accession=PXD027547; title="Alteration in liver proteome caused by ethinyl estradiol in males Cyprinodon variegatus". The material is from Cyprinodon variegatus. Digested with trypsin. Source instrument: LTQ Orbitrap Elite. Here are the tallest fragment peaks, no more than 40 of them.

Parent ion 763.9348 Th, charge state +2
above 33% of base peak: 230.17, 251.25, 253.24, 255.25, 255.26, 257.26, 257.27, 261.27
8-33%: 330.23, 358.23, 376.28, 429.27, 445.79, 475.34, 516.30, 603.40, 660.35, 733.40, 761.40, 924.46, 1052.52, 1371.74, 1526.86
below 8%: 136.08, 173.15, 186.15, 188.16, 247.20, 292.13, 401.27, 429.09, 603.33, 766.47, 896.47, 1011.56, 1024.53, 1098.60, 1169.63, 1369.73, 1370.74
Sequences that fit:
#1 [TMT6plex]-QASSGTYQVK[TMT6plex], confident, 99%
PTMs: a TMT 6/10/11-plex tag on the N-terminus and a TMT 6/10/11-plex tag on K10 | Molecular formula: C61[13C]8H113N15[15N]2O21 | Calculated mass: 1525.8506 Da | Precursor error: +2.9 ppm | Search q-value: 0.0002 | Source protein: Translocon-associated protein subunit delta (A0A3Q2DJS7) | Residues: 90-99 | Order not fixed by the main ion series: none
Interpreted peaks:
m/z 136.08: imm. Y
m/z 230.17: cleaved tag
m/z 330.23: a1
m/z 358.23: b1
m/z 376.28: y1
m/z 401.27: a2
m/z 429.27: b2
m/z 475.34: y2
m/z 516.30: b3
m/z 603.33: b4
m/z 603.40: y3
m/z 660.35: b5
m/z 733.40: a6
m/z 761.40: b6
m/z 766.47: y4
m/z 896.47: a7
m/z 924.46: b7
m/z 1011.56: y7
m/z 1024.53: a8
m/z 1052.52: b8
m/z 1098.60: y8
m/z 1169.63: y9
m/z 1526.86: precursor